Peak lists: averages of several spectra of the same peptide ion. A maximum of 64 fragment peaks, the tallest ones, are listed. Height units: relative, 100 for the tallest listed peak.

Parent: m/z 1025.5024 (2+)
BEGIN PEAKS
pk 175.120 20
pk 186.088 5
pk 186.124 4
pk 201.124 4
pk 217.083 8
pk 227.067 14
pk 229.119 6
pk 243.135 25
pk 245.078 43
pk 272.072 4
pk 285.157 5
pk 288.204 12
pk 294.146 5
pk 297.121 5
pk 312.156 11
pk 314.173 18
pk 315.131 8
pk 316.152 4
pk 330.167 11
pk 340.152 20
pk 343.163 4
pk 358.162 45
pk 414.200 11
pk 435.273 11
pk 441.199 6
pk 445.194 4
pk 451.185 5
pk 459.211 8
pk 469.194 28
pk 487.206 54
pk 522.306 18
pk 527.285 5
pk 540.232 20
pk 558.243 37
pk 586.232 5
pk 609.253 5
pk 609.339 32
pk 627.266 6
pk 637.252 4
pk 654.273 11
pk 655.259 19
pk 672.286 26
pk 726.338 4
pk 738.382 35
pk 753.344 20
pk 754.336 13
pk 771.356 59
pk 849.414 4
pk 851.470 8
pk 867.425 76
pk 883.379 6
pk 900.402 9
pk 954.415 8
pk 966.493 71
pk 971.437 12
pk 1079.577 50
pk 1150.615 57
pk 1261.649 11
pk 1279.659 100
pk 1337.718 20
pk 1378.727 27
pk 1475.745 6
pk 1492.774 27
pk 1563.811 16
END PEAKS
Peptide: (ac)-SDLEANVEALVEESSFLR
Posterior probability: 0.99
Lower-ranked matches: n/a
Molecular formula: C88H140N22O34 | Bond coverage: 16 of 17 | Protein: Keratin, type II cuticular Hb5 (KRT85, P78386) | Organism: Homo sapiens | Order not fixed by the main ion series: S1-D2
Labelled peaks:
BEGIN PEAKS
pk 175.120 20 (y(1))
pk 186.088 5 (internal-AN)
pk 186.124 4 (n/a)
pk 201.124 4 (internal-DL-CO)
pk 217.083 8 (a(2))
pk 227.067 14 (b(2)-H2O)
pk 229.119 6 (internal-DL)
pk 243.135 25 (internal-LE)
pk 245.078 43 (b(2))
pk 272.072 4 (n/a)
pk 285.157 5 (internal-ANV)
pk 288.204 12 (y(2))
pk 294.146 5 (n/a)
pk 297.121 5 (internal-EAN-H2O)
pk 312.156 11 (n/a)
pk 314.173 18 (internal-LEA)
pk 315.131 8 (internal-EAN)
pk 316.152 4 (n/a)
pk 330.167 11 (a(3))
pk 340.152 20 (b(3)-H2O)
pk 343.163 4 (internal-NVE)
pk 358.162 45 (b(3))
pk 414.200 11 (internal-EANV)
pk 435.273 11 (y(3))
pk 441.199 6 (n/a)
pk 445.194 4 (internal-VEES)
pk 451.185 5 (internal-ESSF)
pk 459.211 8 (a(4))
pk 469.194 28 (b(4)-H2O)
pk 487.206 54 (b(4))
pk 522.306 18 (y(4))
pk 527.285 5 (n/a)
pk 540.232 20 (b(5)-H2O)
pk 558.243 37 (b(5))
pk 586.232 5 (n/a)
pk 609.253 5 (n/a)
pk 609.339 32 (y(5))
pk 627.266 6 (n/a)
pk 637.252 4 (n/a)
pk 654.273 11 (b(6)-H2O)
pk 655.259 19 (b(6)-NH3)
pk 672.286 26 (b(6))
pk 726.338 4 (n/a)
pk 738.382 35 (y(6))
pk 753.344 20 (b(7)-H2O)
pk 754.336 13 (b(7)-NH3)
pk 771.356 59 (b(7))
pk 849.414 4 (y(7)-H2O)
pk 851.470 8 (n/a)
pk 867.425 76 (y(7))
pk 883.379 6 (b(8)-NH3)
pk 900.402 9 (b(8))
pk 954.415 8 (b(9)-NH3)
pk 966.493 71 (y(8))
pk 971.437 12 (b(9))
pk 1079.577 50 (y(9))
pk 1150.615 57 (y(10))
pk 1261.649 11 (y(11)-H2O)
pk 1279.659 100 (y(11))
pk 1337.718 20 (n/a)
pk 1378.727 27 (y(12))
pk 1475.745 6 (y(13)-NH3)
pk 1492.774 27 (y(13))
pk 1563.811 16 (y(14))
END PEAKS

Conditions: The sample under study is from Homo sapiens. Fragmentation was carried out by HCD.